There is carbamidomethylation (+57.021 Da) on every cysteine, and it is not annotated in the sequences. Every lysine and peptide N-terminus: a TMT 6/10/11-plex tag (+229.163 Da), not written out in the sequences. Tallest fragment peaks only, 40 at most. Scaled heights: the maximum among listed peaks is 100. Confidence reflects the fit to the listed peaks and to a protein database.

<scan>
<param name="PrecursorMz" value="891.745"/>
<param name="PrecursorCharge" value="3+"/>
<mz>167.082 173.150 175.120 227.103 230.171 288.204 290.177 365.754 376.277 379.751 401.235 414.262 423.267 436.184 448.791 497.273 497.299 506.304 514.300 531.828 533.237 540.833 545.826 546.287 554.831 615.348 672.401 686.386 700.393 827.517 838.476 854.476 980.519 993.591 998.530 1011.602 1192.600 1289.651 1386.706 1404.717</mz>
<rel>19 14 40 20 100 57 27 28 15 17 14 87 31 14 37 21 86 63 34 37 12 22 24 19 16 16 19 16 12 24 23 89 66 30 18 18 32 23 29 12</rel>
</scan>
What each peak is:
  175.120 y1
  227.103 internal-PE
  230.171 cleaved tag
  288.204 y2
  379.751 b3++
  401.235 b2
  414.262 b4-H3PO4++
  497.273 y4-NH3
  514.300 y4
  546.287 b6-H3PO4++
  615.348 y5
  686.386 y6
  827.517 b4-H3PO4
  854.476 y8
  980.519 y10-H3PO4
  1192.600 y12-H3PO4
  1289.651 y13-H3PO4
  1386.706 y14-H3PO4
Best match: GNKS[+79.9663]PS[+79.9663]PPPDGS[+79.9663]PAATPEIR - 0.99
Formula: C100[13C]8H178N27[15N]2O43P3
Protein match: Myc box-dependent-interacting protein 1 (Bin1, O08539)
Position in protein: 293-312
Precursor neutral mass: 2672.213 Da
Residues the ladder does not order: G1-N2, S4-S12, P13-A14, P17-E18

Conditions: Sample organism: Mus musculus. Recorded for this sample: strain: C57BL/6J; material: pancreatic islets.